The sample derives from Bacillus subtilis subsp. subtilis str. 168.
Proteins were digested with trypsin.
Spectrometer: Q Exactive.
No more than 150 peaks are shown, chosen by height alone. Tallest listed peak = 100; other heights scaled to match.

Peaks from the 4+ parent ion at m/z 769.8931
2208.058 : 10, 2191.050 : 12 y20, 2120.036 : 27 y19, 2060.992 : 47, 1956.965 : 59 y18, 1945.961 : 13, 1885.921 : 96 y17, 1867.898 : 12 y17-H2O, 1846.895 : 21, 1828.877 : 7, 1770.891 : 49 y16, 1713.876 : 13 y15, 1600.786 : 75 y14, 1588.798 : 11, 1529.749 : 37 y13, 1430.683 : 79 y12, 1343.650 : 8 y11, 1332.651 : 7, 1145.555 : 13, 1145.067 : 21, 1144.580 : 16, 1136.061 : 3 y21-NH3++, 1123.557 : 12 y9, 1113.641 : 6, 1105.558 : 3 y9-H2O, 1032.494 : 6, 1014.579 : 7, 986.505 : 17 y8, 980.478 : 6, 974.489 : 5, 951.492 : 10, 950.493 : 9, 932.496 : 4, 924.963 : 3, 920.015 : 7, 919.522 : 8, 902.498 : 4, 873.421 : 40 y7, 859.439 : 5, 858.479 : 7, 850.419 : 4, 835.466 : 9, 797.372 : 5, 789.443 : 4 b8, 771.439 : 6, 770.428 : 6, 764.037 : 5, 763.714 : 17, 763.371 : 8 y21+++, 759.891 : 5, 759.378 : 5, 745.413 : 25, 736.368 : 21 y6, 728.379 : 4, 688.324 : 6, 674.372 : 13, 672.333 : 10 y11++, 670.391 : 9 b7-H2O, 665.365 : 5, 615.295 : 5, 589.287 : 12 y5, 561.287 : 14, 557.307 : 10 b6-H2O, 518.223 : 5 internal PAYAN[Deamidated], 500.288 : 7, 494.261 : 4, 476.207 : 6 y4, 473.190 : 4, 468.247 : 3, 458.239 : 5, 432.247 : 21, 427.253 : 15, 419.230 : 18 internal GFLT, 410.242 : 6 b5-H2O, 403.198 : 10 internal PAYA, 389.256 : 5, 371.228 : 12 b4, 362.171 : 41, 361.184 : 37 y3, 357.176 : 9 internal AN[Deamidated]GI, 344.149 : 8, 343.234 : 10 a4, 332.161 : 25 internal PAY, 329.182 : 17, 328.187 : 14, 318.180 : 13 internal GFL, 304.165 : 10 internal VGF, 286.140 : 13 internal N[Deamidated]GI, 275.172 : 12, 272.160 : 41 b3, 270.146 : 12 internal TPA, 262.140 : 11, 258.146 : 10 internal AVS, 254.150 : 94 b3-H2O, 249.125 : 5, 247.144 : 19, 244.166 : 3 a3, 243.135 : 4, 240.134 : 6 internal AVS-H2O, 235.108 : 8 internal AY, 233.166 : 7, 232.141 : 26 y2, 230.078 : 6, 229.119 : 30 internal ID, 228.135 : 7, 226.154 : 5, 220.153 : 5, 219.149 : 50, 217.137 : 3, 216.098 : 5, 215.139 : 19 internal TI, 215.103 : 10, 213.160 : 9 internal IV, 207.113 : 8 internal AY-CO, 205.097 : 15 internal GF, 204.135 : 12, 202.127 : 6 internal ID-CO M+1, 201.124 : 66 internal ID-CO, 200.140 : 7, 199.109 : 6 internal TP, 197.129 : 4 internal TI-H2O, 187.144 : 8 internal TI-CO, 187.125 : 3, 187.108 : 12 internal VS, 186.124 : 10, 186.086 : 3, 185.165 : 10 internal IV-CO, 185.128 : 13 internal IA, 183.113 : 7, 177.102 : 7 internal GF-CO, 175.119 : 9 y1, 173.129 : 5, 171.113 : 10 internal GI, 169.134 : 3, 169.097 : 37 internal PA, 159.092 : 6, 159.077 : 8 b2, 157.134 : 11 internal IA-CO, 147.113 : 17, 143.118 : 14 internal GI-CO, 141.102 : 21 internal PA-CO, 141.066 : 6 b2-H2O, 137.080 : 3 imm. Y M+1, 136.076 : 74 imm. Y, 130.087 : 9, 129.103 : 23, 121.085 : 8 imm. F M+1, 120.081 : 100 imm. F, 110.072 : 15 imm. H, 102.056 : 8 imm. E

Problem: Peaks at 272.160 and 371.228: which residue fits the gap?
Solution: gap=99.068; residue=valine (V); residue mass=99.068

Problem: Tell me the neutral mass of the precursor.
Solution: The value is 3075.543 Da, the product of (m/z − 1.00728) and 4.

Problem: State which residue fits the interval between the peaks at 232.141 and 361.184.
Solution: The gap comes to 129.043. The residue that fits is glutamate (E), residue mass 129.043.

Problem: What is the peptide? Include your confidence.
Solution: GTIVGFLTPAYAN[Deamidated]GIAVSGYHLHFIDEGR (0.90)

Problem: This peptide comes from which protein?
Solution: Alpha-acetolactate decarboxylase (alsD, Q04777), residues 171 to 199.